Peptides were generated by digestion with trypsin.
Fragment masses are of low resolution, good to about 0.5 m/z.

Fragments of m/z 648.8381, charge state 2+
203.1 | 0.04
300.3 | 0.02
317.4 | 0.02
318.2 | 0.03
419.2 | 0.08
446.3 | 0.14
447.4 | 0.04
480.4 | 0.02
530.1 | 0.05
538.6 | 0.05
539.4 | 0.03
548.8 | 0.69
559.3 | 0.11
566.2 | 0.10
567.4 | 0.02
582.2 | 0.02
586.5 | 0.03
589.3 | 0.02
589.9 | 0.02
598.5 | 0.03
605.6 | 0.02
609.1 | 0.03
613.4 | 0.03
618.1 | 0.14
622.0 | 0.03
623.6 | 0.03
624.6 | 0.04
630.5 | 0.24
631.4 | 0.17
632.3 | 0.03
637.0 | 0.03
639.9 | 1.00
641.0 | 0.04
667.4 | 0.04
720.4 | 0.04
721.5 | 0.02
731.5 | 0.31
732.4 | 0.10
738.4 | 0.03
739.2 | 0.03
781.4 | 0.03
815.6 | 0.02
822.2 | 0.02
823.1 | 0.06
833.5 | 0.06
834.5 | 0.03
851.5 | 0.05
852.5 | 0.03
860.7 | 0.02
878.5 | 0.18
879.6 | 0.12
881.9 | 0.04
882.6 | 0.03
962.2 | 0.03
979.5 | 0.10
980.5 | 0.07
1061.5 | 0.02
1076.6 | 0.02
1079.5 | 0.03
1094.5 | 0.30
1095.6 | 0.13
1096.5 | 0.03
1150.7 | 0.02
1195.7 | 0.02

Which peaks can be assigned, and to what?
203.1: b2+; 318.2: b3+; 419.2: b4+; 446.3: y4+; 447.4: y4+ isotope; 559.3: y5+; 566.2: b5+; 567.4: b5+ isotope; 598.5: y11++; 613.4: y6-NH3+; 630.5: y6+; 639.9: parent-H2O++; 667.4: b6+; 720.4: b7-H2O+; 721.5: b7-H2O+ isotope; 731.5: y7+; 732.4: y7+ isotope; 738.4: b7+; 833.5: b8-H2O+; 834.5: b8-H2O+ isotope; 851.5: b8+; 852.5: b8+ isotope; 878.5: y8+; 879.6: y8+ isotope; 979.5: y9+; 980.5: b9+; 1061.5: b10-H2O+; 1076.6: y10-H2O+; 1079.5: b10+; 1094.5: y10+; 1095.6: y10+ isotope; 1150.7: b11+; 1195.7: y11+

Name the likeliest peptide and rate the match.
TTDTFTAIEVAK (almost certain)

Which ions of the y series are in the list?
y4, y5, y6, y7, y8, y9, y10 and y11.

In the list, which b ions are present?
b2, b3, b4, b5, b6, b7, b8, b9, b10 and b11.